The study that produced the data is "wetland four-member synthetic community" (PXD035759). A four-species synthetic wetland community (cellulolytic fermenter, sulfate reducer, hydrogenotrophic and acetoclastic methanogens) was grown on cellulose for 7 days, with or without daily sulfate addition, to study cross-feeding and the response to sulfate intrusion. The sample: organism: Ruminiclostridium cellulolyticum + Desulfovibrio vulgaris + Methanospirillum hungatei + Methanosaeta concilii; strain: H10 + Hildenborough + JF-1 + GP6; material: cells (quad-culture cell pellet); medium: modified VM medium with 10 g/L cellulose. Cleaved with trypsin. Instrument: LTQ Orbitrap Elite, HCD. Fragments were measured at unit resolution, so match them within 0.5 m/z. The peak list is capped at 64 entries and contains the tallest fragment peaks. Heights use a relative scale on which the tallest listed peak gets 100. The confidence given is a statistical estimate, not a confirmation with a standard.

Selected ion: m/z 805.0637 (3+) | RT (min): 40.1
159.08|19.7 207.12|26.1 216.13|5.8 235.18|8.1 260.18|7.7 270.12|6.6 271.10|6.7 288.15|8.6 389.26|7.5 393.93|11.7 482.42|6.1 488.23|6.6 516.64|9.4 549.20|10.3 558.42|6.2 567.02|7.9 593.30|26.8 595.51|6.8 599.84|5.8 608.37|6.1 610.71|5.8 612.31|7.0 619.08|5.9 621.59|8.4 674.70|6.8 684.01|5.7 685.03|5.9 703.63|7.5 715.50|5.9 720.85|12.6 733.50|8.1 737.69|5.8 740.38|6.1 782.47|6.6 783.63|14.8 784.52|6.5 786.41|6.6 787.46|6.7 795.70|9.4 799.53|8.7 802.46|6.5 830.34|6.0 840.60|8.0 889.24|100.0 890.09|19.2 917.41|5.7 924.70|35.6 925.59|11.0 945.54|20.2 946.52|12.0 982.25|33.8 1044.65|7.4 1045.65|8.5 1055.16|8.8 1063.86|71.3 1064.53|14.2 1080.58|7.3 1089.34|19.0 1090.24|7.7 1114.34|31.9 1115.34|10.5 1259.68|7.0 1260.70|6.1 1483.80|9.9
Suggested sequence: WTYDAPLTTGRAYDQSVVANGK
Chance of being right: 0.99
Mods: none
Chemical formula: C107H161N29O35
Error: -0.7 ppm
Protein's organism: Ruminiclostridium cellulolyticum
Precursor neutral mass: 2412.169 Da
Order taken from the database: L7-T8, T9-A12, Q15-V17, A19-K22
Ion assignments: 159.08: imm. W, 260.18: a2, 270.12: b2-H2O, 288.15: b2, 389.26: y4, 488.23: y5, 593.30: y17 3+, 733.50: y14 2+, 802.46: y8, 840.60: y16 2+, 889.24: y17 2+, 917.41: y9, 924.70: y18 2+, 982.25: y19 2+, 1063.86: y20 2+, 1080.58: y10, 1114.34: y21 2+